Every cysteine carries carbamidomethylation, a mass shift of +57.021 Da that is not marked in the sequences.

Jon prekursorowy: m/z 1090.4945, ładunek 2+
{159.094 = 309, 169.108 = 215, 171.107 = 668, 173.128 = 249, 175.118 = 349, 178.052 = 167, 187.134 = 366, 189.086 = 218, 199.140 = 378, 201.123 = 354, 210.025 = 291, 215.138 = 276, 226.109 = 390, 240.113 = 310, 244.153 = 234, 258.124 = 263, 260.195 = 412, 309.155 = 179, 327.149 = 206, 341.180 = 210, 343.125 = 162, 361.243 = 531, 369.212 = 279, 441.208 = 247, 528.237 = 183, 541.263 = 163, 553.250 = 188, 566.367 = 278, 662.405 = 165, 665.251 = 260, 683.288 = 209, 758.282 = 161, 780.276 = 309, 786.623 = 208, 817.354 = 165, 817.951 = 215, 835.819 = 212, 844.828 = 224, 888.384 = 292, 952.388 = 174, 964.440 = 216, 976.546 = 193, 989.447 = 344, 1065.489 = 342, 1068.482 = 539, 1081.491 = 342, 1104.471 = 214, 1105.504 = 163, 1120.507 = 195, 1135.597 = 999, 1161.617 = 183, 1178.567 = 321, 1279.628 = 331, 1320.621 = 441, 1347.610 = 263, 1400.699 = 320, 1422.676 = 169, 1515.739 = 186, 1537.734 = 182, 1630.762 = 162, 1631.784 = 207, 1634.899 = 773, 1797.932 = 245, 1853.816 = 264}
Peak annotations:
y2 +LK	260.195
y3 +T	361.243
y6 +STL	662.405
y12	1400.699
y13 +D	1515.739
y16 +NSD[+21.9819]	1853.816
b4	441.208
b5 +S	528.237
b6 +D[+21.9819]	665.251
b7 +D	780.276
b3-H2O	309.155
precursor-H2O++	1081.491
Candidate: TPQNSDDCTYNLSSTLTLK with a sodium ion in place of a proton (+21.982 Da); the site is not settled, 40%
Measured neutral mass: 2178.974 Da

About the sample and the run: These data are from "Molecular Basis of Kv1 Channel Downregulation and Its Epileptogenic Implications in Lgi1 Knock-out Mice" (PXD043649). The sample material stems from Mus musculus. Recorded for this sample: extract: anti-Kv1.2 immunoprecipitate (CHAPS-solubilised). Digestion of the proteins employed trypsin. Run on Q Exactive.